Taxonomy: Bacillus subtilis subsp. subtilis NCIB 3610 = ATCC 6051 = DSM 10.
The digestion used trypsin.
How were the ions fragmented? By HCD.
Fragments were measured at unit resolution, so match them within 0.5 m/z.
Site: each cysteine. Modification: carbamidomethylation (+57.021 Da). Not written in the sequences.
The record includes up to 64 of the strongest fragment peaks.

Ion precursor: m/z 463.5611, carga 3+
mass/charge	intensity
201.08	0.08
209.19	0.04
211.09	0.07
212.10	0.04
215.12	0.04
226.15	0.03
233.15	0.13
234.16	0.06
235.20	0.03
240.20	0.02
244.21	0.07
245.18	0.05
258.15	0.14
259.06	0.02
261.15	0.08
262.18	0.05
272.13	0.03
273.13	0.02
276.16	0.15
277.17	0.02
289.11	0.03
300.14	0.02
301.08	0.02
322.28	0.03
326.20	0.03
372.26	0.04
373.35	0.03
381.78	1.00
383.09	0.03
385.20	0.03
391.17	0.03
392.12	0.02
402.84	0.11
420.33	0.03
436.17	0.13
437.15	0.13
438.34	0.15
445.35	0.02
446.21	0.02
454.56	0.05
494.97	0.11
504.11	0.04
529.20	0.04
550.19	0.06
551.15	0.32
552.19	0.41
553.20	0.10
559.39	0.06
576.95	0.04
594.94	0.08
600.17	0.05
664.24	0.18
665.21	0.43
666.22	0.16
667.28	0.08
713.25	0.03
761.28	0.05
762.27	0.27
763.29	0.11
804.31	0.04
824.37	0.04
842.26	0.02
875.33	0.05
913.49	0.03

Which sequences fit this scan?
{"EAAEIAHYLDEK": "99%"}

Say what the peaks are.
y2 at 276.16; y3 at 391.17; y6 at 804.31; y6²⁺ at 402.84; y7 at 875.33; y7²⁺ at 438.34; y8²⁺ at 494.97; y9²⁺ at 559.39; y10²⁺ at 594.94; b2 at 201.08; b3 at 272.13; y2-H2O at 258.15

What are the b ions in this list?
b2 and b3.